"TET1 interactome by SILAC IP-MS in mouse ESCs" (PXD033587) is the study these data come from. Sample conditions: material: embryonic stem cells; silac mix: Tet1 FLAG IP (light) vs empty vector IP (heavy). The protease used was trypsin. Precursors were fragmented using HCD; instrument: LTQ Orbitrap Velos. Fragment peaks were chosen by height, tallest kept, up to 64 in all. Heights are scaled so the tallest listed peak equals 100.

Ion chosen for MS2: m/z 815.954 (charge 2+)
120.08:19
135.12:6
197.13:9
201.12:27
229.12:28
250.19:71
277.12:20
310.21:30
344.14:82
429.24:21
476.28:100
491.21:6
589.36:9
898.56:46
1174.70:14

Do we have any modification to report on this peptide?
Yes, it is modified: a heavy SILAC label on K14.

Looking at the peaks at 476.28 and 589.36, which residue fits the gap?
The gap equals 113.08 and corresponds to leucine or isoleucine (L/I), which has a residue mass of 113.08.

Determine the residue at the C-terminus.
Lysine, i.e. K.

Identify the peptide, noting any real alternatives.
LDDIFEPVLIPEPK[Label:13C(6)] (prob. 99%)

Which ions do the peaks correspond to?
476.28 y4+, 344.14 b3+, 250.19 y2+, 898.56 y8+, 310.21 int PVL, 229.12 b2+, 201.12 a2+, 277.12 int FE, 120.08 immonium F, 1174.70 y10+, 197.13 int PV, 589.36 y5+, 491.21 int DDIF, 135.12 y1-H2O+

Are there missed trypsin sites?
It has none.

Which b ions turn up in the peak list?
b2 and b3.

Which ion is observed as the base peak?
m/z 476.28 is due to y4+, that is, the last 4 residues (PEPK), charge 1+.